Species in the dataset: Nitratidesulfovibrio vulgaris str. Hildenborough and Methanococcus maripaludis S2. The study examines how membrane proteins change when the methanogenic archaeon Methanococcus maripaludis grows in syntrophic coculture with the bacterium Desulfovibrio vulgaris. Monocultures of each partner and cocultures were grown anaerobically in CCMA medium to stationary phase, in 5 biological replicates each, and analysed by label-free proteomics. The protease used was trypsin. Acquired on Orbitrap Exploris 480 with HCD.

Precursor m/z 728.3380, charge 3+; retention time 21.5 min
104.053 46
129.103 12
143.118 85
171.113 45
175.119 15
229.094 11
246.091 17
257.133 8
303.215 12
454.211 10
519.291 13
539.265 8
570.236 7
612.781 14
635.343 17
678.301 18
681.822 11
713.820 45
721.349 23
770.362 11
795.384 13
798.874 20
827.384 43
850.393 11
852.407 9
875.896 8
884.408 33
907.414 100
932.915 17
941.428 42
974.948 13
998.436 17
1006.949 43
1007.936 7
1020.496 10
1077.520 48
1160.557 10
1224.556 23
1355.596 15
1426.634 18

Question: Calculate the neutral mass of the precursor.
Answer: The calculation (m/z − 1.00728) × 3 returns 2181.992 Da.

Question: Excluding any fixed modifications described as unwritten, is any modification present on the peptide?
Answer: Yes. What should be reported: oxidation on M11.

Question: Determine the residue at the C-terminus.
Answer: That is arginine (R).

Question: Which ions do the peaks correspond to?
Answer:
y1 +R: 175.12
y2 +K: 303.22
y4 +SE: 519.29
y6 +SD: 721.35
y7 +E: 850.39
y8 +G: 907.41
y8++: 454.21
y9 +I: 1020.50
y10 +G: 1077.52
y10++: 539.27
y11 +M(ox): 1224.56
y11++: 612.78
y12 +M: 1355.60
y12++: 678.30
y13 +A: 1426.63
y13++: 713.82
y14++ +I: 770.36
y15++ +G: 798.87
y16++ +G: 827.38
y17++ +N: 884.41
y18++ +N: 941.43
y19++ +M: 1006.95
b2 +AV: 171.11
y11-CH4SO: 1160.56
y13-CH4SO++: 681.82
y16-CH4SO++: 795.38
y17-CH4SO++: 852.41
y17-NH3++: 875.90
y18-NH3++: 932.92
y19-CH4SO++: 974.95
y19-NH3++: 998.44
b6-NH3: 570.24
a2: 143.12
NN internal: 229.09
MN internal: 246.09
imm(M): 104.05

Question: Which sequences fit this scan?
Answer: AVMNNGGIAMM(ox)GIGESDSEKR
Reliability: 0.99

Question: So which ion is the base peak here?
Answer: The annotation at m/z 907.414 is y8, which stands for the last 8 residues (GESDSEKR), charge 1+.

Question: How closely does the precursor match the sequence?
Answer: Expected m/z 728.3345; deviation +4.8 ppm.

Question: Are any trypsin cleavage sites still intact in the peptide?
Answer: 1 skipped, after K20.

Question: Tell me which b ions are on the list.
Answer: b2.